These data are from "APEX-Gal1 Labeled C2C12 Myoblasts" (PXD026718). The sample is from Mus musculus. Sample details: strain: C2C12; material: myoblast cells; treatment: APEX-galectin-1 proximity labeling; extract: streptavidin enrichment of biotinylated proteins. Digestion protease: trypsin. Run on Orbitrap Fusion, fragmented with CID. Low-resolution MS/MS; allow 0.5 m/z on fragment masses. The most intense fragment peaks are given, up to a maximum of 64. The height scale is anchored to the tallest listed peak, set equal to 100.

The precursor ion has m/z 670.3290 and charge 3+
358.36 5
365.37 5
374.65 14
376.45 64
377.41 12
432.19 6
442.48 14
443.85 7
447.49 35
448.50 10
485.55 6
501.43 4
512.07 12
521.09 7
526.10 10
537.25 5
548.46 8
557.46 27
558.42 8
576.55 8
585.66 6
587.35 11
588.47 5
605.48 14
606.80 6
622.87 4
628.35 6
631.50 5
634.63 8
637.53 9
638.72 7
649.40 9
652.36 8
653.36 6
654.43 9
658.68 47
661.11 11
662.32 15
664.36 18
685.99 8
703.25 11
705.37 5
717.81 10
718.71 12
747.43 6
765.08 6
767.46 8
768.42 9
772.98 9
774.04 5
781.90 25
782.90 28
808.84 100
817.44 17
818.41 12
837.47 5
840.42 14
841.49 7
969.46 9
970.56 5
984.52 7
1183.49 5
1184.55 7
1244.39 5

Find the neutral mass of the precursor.
2007.965 Da, found by subtracting 1.00728 from the m/z and multiplying the difference by 3.

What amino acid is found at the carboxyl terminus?
The residue is lysine (K).

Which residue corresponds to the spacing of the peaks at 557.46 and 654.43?
Measured gap 96.97 versus residue mass 97.05: a match to proline (P).

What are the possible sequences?
[TMT6plex]-LVDPGEEC[Carbamidomethyl]DC[Carbamidomethyl]GTAK[TMT6plex] (prob. 0.99)

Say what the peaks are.
y1-H2O	358.36
y1	376.45
y1 isotope	377.41
b2	442.48
y2	447.49
y2 isotope	448.50
b7(2+)	485.55
y7-H2O(2+)	512.07
y7(2+)	521.09
y3	548.46
b3	557.46
b3 isotope	558.42
y8(2+)	585.66
y4	605.48
b9(2+)	622.87
b4	654.43
b10(2+)	703.25
y5-H2O	747.43
b12-H2O(2+)	772.98
b12(2+)	781.90
b13-H2O(2+)	808.84
b13(2+)	817.44
b6	840.42
b6 isotope	841.49
b7	969.46
b7 isotope	970.56

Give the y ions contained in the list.
y1, y2, y3, y4, y7 and y8.

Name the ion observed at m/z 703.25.
The peak at m/z 703.25 is the ion b10(2+), which here means the first 10 residues (LVDPGEECDC), charge 2+.

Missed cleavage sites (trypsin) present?
Zero missed sites.

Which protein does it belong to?
Disintegrin and metalloproteinase domain-containing protein 9 (Adam9, Q61072), residues 421 to 434.